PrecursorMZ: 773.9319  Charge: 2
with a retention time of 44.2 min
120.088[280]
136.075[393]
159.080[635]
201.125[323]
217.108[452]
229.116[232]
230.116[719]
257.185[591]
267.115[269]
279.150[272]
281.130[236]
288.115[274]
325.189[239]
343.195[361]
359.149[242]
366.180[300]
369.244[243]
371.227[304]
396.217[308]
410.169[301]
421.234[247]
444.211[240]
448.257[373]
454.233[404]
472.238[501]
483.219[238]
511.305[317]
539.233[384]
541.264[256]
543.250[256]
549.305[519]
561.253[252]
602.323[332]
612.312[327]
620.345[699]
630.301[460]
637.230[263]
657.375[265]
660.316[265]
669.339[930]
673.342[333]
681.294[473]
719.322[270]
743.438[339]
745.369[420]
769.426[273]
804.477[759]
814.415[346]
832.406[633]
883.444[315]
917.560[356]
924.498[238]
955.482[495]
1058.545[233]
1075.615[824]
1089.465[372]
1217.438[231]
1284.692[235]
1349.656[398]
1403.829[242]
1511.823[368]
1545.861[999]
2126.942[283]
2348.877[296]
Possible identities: {"TGALESAIAIATGKML": "99%"}
Modifications: none | Theoretical neutral mass: 1545.8436 Da | Error: +3.6 ppm | Bond coverage: 11 of 15 | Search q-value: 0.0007 | Protein match: Pro-cathepsin H (CTSH, P09668) | Protein's organism: Homo sapiens | Stretches of unproven order: T1-G2, S6-A7, G13-K14, M15-L16
Peak annotations:
- y11, 1075.615
- y8, 804.477
- b3, 230.116
- y6, 620.345
- b2, 159.080
- y5, 549.305
- b5, 472.238
- b7, 630.301
- b5-18, 454.233
- y4, 448.257
- b4, 343.195
- y9, 917.560
- b9, 814.415
- y6-18, 602.323
- b7-18, 612.312
- int(ESA), 288.115
- b6-18, 541.264
- int(AIAI), 369.244
- b4-18, 325.189
- b14, 1284.692

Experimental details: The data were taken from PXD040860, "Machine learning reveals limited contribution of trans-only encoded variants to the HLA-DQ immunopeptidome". Sample origin: Homo sapiens. Conditions of this sample: run type: fraction series; strain: IHW09013; material: HLA-homozygous B lymphoblastoid cells; medium: RPMI with 15% fetal bovine serum and sodium pyruvate; extract: HLA-DQ-bound peptides (SPVL3 antibody affinity eluate); fraction: RP-HPLC fraction 27. The peptides were not produced by a protease digestion step. Data acquired on TripleTOF 5600.